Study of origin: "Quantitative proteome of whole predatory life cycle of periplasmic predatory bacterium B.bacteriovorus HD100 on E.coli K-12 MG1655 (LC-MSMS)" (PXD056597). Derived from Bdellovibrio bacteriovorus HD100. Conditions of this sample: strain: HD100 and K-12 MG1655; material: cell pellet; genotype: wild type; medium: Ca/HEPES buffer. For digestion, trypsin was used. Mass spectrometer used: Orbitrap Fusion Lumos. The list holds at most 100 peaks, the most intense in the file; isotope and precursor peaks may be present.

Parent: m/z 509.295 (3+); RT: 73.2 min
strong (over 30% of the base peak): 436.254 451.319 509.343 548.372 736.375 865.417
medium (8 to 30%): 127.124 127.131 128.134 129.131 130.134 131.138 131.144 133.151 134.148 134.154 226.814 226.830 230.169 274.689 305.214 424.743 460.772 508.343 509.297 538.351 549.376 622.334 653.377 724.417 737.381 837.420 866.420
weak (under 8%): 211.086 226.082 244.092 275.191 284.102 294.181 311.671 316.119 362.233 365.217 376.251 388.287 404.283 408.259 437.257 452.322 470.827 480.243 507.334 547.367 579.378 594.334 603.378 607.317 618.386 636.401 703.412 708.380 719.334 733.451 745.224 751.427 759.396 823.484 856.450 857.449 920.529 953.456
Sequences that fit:
1. (tmtpro)-MWNELPK(tmtpro)	confident
Formula: C58[13C]14H114N12[15N]4O17S | Theoretical neutral mass: 1524.8620 Da | Cleavages seen: 6 of 6 | Protein match: Glycerol-3-phosphate transporter (glpT, Q6ML66) | Protein's organism: Bdellovibrio bacteriovorus | Neutral mass: 1524.863 Da | Order taken from the database: none
Interpreted peaks:
mz,ion
451.319,y1+
548.372,y2+
274.689,y2++
436.254,b1+
622.334,b2+
736.375,b3+
865.417,b4+
408.259,a1+
594.334,a2+
708.380,a3+
837.420,a4+
509.297,p+++
226.082,int. NE-H2O
244.092,int. NE
305.214,whole tag
127.124,reporter ion
127.131,reporter ion
128.134,reporter ion
129.131,reporter ion
130.134,reporter ion
131.138,reporter ion
131.144,reporter ion
133.151,reporter ion
134.148,reporter ion
134.154,reporter ion
275.191,y2++ isotope
437.257,b1+ isotope
452.322,y1+ isotope
549.376,y2+ isotope
737.381,b3+ isotope
866.420,b4+ isotope